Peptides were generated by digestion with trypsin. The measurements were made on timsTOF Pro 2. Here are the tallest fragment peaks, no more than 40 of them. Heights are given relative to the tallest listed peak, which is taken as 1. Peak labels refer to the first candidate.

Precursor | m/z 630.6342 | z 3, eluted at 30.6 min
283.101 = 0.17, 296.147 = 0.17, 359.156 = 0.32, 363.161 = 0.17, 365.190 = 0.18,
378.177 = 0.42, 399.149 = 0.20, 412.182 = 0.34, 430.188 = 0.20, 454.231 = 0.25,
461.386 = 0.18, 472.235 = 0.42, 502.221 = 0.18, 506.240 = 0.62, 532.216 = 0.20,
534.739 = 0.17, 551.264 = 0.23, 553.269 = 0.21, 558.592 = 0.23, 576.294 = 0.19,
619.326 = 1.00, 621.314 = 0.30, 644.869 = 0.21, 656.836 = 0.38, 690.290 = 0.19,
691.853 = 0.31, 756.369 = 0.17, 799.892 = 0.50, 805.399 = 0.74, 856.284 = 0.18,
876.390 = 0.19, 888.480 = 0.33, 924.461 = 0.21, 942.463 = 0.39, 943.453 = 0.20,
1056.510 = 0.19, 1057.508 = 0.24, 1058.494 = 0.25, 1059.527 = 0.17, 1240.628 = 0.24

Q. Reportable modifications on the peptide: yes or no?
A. Yes, it bears carbamidomethylation on C14.

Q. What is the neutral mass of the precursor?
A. 1888.881 Da [(m/z − 1.00728) × 3].

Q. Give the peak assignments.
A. 359.156 is internal-SEAA; 378.177 is y3; 506.240 is y4; 534.739 is b10-NH3++; 619.326 is y5; 691.853 is y12++; 756.369 is y13++; 799.892 is y14++; 805.399 is y6; 942.463 is y7; 1056.510 is y8; 1057.508 is y8 iso1; 1240.628 is y10

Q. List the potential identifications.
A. YQSEAAALNHWLQC(cam)AK
Certainty: 0.99
Other possibilities: none close

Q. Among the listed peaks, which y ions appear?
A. y3, y4, y5, y6, y7, y8, y10, y12, y13 and y14.

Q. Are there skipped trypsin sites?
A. No missed cleavages.